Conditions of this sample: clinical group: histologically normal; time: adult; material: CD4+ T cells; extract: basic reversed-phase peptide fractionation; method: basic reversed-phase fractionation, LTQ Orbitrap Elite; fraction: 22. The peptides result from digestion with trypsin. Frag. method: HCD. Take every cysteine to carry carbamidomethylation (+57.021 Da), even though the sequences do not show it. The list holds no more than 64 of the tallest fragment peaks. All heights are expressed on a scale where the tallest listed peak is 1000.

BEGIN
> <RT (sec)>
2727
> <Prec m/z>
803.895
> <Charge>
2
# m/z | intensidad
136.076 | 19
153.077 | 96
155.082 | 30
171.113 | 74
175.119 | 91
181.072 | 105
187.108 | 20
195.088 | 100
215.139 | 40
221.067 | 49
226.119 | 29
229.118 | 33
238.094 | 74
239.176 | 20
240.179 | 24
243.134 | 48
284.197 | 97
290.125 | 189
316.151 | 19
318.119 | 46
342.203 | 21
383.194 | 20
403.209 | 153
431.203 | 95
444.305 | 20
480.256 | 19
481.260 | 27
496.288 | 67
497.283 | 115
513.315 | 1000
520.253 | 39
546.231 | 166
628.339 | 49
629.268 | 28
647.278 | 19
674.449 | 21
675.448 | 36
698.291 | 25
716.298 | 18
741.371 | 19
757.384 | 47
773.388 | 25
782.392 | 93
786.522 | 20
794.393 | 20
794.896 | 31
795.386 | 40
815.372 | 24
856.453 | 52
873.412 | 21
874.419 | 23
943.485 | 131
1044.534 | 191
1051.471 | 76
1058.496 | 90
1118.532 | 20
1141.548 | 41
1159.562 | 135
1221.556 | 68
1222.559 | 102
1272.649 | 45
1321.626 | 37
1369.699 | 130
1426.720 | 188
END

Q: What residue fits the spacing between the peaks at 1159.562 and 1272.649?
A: Gap: 113.087 | Match: leucine or isoleucine (L/I) | Residue mass: 113.084

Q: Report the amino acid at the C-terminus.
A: Arginine, i.e. R.

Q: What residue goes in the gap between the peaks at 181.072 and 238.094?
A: They sit 57.022 apart, and that matches glycine (G) (residue mass 57.021).

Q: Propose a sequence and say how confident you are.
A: {"(carb)-HGPLDTSVEDPQLR": "99%"}

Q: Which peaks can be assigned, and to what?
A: y4 at 513.315, y9 at 1044.534, y13 at 1426.720, y10 at 1159.562, y8 at 943.485, y12 at 1369.699, b1 at 181.072, a1 at 153.077, y1 at 175.119, b2 at 238.094, y4-NH3 at 496.288, y7 at 856.453, y5 at 628.339, y6 at 757.384, y11 at 1272.649, y10-H2O at 1141.548, precursor-NH3 2+ at 795.386, int LD at 229.118, precursor-H2O 2+ at 794.896, int GP at 155.082, int PQ at 226.119, int SV at 187.108, int GPLD at 383.194, int SVE at 316.151